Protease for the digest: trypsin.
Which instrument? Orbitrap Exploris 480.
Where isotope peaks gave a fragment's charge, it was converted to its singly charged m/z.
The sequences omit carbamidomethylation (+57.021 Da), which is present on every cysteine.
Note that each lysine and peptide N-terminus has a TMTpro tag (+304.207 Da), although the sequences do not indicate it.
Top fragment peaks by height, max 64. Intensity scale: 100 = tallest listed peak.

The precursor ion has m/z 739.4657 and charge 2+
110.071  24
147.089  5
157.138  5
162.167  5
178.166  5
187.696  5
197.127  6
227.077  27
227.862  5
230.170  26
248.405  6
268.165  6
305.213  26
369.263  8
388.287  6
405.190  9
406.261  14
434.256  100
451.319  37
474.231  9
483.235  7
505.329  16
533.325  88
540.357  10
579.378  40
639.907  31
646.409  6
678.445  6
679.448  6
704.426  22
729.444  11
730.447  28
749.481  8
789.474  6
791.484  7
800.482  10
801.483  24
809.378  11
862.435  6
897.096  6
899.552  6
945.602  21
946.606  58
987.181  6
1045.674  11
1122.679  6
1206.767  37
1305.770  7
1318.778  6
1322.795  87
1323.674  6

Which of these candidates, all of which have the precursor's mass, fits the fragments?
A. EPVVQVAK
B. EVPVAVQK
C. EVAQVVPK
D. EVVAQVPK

(B)
Counting the matched b and y ions gives 4 for A, 10 for B, 4 for C and 4 for D.

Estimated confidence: 99%
Annotated peaks:
451.319,y1
579.378,y2
678.445,y3
749.481,y4
945.602,y6
434.256,b1
533.325,b2
729.444,b4
800.482,b5
899.552,b6
406.261,a1
505.329,a2
197.127,int(VP)
268.165,int(PVA)
305.213,intact tag